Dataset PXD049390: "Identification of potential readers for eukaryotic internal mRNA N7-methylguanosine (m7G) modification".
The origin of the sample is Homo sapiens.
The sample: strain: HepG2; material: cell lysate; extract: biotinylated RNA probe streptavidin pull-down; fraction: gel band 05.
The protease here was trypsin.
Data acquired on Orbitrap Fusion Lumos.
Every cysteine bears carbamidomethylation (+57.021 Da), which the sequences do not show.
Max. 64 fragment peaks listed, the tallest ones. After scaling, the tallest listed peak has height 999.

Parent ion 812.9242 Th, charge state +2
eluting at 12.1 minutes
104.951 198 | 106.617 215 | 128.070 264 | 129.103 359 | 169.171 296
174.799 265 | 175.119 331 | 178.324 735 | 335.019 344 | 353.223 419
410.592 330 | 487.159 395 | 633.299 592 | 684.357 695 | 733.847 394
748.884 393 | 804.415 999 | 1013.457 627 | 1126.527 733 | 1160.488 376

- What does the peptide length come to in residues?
  Residues: 13.

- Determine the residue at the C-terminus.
  R = arginine.

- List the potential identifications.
  KELKLENHQENSR (99%)

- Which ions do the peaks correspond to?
  804.415 -> p-NH3^2 | 1126.527 -> y9 | 684.357 -> y11^2 | 1013.457 -> y8 | 633.299 -> y5 | 353.223 -> b3-H2O | 748.884 -> y12^2 | 175.119 -> y1

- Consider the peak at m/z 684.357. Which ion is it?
  It is y11^2 at m/z 684.357: the last 11 residues (LKLENHQENSR), charge 2+.

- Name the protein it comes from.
  Cell growth-regulating nucleolar protein (LYAR, Q9NX58), residues 204 to 216.

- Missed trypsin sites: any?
  2 found, after K1 and K4.

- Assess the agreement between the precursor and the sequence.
  The deviation from the calculated m/z of 812.9237 is +0.6 ppm.